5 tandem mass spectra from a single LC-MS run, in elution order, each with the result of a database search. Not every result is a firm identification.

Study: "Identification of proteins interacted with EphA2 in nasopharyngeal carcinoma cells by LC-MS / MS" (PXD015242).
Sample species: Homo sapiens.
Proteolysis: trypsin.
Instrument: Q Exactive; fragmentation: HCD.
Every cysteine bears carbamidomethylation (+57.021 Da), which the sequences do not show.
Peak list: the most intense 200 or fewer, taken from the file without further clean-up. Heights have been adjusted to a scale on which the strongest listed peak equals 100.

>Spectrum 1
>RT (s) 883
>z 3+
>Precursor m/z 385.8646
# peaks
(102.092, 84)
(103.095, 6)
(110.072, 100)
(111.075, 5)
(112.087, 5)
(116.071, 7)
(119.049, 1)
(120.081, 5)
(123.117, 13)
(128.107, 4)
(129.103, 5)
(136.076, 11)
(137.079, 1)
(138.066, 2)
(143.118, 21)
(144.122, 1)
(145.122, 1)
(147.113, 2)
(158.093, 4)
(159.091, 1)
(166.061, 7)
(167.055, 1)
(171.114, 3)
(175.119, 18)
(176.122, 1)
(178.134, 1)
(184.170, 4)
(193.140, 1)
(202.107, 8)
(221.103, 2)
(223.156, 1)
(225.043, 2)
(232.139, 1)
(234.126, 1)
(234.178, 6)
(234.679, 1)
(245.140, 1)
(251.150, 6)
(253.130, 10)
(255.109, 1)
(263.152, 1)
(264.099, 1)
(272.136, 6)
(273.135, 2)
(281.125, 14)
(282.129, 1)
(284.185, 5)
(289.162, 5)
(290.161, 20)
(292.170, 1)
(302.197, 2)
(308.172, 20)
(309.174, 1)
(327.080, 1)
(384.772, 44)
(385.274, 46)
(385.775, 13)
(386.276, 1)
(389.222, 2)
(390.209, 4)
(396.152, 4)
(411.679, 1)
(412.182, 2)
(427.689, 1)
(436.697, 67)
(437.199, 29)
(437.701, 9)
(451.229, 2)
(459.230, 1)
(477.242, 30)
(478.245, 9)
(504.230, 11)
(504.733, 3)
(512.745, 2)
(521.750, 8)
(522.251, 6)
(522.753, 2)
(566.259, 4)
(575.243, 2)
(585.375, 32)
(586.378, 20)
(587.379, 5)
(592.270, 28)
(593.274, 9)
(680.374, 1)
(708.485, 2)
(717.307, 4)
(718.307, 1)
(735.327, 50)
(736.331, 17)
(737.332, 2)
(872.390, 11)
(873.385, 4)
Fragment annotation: 175.119 is y1; 289.162 is y2; 390.209 is y3; 477.242 is y4; 592.270 is y5; 735.327 is y6; 872.390 is y7; 436.697 is y7++; 521.750 is y9++; 171.114 is b2; 158.093 is y1-NH3; 272.136 is y2-NH3; 459.230 is y4-H2O; 575.243 is y5-NH3; 427.689 is y7-H2O++; 512.745 is y9-H2O++; 143.118 is a2; 223.156 is int. IH-CO; 251.150 is int. IH; 253.130 is int. HE[+14.0157]-CO; 281.125 is int. HE[+14.0157]; 308.172 is int. GIH; 396.152 is int. HE[+14.0157]D; 451.229 is int. GIHE[+14.0157]; 110.072 is immonium H; 112.087 is immonium R-NH3; 111.075 is immonium H isotope; 144.122 is a2 isotope; 176.122 is y1 isotope; 282.129 is int. HE[+14.0157] isotope; 309.174 is int. GIH isotope; 437.199 is y7++ isotope; 437.701 is y7++ 2nd isotope; 478.245 is y4 isotope; 522.251 is y9++ isotope; 522.753 is y9++ 2nd isotope; 593.274 is y5 isotope; 736.331 is y6 isotope; 737.332 is y6 2nd isotope
Assignment: LGIHE[+14.0157]DSTNR
Match confidence: 90%
Matched intensity: 56%

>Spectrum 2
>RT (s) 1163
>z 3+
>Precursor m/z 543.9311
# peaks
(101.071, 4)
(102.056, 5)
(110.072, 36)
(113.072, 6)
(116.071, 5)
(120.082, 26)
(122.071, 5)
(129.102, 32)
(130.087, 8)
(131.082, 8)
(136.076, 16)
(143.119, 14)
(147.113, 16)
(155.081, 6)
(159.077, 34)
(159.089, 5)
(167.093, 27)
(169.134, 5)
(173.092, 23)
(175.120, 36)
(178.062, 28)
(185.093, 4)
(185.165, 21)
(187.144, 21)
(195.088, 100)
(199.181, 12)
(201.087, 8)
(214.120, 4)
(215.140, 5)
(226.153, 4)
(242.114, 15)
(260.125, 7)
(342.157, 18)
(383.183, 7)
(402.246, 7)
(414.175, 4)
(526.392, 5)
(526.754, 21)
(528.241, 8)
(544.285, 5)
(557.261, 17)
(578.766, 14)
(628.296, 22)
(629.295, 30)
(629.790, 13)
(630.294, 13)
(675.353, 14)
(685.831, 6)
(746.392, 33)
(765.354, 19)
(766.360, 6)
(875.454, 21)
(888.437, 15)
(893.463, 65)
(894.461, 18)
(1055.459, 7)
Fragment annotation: 175.120 is y1; 557.261 is y4; 628.296 is y5; 765.354 is y6; 383.183 is y6++; 528.241 is y8++; 578.766 is y9++; 629.295 is y10++; 685.831 is y11++; 159.077 is b2; 260.125 is b3; 242.114 is b3-H2O; 131.082 is a2; 110.072 is immonium H; 120.082 is immonium F; 766.360 is y6 isotope
Assignment: TGTITTFE[+14.0157]HAHNMR
Match confidence: 85%
Matched intensity: 31%

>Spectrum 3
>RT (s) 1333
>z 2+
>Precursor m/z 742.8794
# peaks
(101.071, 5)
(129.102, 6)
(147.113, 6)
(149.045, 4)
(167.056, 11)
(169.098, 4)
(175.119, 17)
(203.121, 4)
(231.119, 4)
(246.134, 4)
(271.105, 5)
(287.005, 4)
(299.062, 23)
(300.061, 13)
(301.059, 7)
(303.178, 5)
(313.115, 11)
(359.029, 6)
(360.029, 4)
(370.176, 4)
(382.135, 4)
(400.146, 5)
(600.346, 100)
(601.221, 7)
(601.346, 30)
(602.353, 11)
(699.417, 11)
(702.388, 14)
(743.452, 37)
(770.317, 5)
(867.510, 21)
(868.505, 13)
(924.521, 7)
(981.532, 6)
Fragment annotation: 175.119 is y1; 303.178 is y2; 600.346 is y5; 699.417 is y6; 867.510 is y8; 924.521 is y9; 313.115 is b4-NH3; 400.146 is b5-NH3; 601.221 is b8-NH3; 101.071 is a1; 169.098 is int. PA; 601.346 is y5 isotope; 602.353 is y5 2nd isotope
Assignment: QSGGSSGGPAVPTVQR
Match confidence: 90%
Matched intensity: 56%; Specificity: one end was not made by the enzyme

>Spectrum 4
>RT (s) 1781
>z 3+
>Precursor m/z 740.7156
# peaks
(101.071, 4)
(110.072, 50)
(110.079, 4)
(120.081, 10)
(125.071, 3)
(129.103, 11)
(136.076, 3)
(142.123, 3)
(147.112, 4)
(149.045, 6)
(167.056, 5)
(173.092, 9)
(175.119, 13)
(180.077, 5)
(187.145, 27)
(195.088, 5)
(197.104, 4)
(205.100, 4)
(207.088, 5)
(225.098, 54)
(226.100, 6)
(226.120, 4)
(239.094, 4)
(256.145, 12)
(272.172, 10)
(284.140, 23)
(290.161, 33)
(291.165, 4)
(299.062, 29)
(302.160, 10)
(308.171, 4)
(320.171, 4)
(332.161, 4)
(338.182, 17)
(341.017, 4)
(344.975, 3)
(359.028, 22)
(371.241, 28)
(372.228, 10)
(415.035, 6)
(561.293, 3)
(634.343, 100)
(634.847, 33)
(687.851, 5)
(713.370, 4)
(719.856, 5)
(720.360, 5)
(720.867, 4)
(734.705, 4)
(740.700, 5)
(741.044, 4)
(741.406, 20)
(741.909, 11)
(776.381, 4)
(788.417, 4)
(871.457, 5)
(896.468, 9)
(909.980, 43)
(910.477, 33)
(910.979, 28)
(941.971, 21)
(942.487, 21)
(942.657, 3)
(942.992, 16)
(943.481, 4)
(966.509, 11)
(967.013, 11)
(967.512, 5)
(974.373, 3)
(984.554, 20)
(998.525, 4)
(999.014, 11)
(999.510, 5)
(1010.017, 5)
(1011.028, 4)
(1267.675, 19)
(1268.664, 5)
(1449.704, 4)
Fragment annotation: 175.119 is y1; 272.172 is y2; 371.241 is y3; 719.856 is y12++; 941.971 is y16++; 998.525 is y17++; 225.098 is b2; 338.182 is b3; 966.509 is b9; 909.980 is y16-CH4SO++; 207.088 is b2-H2O; 320.171 is b3-H2O; 197.104 is a2; 734.705 is p-H2O+++; 332.161 is int. PFS; 101.071 is immonium Q; 110.072 is immonium H; 120.081 is immonium F; 226.100 is b2 isotope; 720.360 is y12++ isotope; 720.867 is y12++ 2nd isotope; 910.477 is y16-CH4SO++ isotope; 910.979 is y16-CH4SO++ 2nd isotope; 967.512 is b9 isotope
Assignment: HSLPFSLPSQM[+15.9949]E[+14.0157]PRPDVPR
Match confidence: 20%
Other candidates: HSLPFSLPSQM[+15.9949]EPRPD[+14.0157]VPR [10%]; HSLPFSLPSQM[+15.9949]EPR[+14.0157]PDVPR [5%]

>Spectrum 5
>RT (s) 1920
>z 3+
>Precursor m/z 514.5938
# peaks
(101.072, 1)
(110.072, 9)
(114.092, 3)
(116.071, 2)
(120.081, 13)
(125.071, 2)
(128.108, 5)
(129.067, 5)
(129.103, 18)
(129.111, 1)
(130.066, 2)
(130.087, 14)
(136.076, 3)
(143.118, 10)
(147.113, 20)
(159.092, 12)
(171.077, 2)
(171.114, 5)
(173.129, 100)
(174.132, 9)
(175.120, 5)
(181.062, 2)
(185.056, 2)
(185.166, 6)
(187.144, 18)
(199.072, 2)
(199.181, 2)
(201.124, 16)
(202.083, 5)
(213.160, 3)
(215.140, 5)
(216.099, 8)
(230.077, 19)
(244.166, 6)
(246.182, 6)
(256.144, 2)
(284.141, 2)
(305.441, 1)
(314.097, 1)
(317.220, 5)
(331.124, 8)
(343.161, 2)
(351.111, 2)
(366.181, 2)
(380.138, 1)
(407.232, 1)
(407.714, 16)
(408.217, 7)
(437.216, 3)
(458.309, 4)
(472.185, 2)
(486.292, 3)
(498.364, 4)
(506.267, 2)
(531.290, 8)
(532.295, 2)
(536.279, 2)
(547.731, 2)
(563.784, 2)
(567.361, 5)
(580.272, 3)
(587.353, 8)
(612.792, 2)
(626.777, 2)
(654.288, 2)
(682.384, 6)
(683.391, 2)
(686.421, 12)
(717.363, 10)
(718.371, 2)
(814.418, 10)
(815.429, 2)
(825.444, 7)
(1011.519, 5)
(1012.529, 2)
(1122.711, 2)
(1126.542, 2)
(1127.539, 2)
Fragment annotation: 147.113 is y1; 246.182 is y2; 317.220 is y3; 567.361 is y5; 682.384 is y6; 825.444 is y7; 1011.519 is y8; 506.267 is y8++; 1126.542 is y9; 563.784 is y9++; 201.124 is b2; 129.103 is y1-H2O; 130.087 is y1-NH3; 547.731 is b9-H2O++; 173.129 is a2; 143.118 is int. AV-CO; 171.114 is int. AV; 187.144 is int. LT-CO; 202.083 is int. ND-CO; 215.140 is int. LT; 216.099 is int. TN; 230.077 is int. ND; 331.124 is int. TND; 437.216 is int. DHLA; 110.072 is immonium H; 159.092 is immonium W; 174.132 is a2 isotope; 683.391 is y6 isotope; 1012.529 is y8 isotope
Assignment: SLTNDWE[+14.0157]DHLAVK
Match confidence: 85%
Matched intensity: 64%